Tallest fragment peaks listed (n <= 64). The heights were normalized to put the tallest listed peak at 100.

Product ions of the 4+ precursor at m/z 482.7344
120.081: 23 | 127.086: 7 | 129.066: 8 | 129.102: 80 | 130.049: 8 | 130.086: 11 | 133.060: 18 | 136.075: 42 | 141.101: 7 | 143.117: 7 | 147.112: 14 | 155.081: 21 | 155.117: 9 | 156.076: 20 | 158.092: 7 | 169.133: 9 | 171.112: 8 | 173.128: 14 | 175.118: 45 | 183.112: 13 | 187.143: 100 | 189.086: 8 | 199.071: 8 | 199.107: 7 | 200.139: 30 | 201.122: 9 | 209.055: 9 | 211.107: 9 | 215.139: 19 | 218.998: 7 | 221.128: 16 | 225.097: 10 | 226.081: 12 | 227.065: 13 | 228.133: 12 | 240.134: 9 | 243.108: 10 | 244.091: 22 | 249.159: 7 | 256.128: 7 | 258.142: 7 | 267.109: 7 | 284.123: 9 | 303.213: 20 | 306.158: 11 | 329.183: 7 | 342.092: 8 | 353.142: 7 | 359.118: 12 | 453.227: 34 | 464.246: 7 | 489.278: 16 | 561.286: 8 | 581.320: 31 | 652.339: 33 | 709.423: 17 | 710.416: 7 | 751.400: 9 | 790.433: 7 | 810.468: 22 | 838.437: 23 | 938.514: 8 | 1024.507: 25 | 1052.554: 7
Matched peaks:
175.118: y1 +R
306.158: y2 +M
453.227: y3 +F
581.320: y4 +K
709.423: y5 +K
810.468: y6 +T
938.514: y7 +Q
1052.554: y8 +N
215.139: b2 +TL
158.092: y1-NH3
187.143: a2
359.118: int. DQD
120.081: imm F
Assignment: TLDQDSSENQTKKFMR (firm)
PTMs: none
Elemental formula: C79H130N24O30S
Calculated monoisotopic mass: 1926.9105 Da
Error: -1.1 ppm
Backbone bonds with an ion: 9 of 15
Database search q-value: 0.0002
Observed mass: 1926.908 Da

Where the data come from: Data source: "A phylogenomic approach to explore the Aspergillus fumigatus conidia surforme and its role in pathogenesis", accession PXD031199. The peptides come from proteins digested with trypsin. MS used: Q Exactive HF.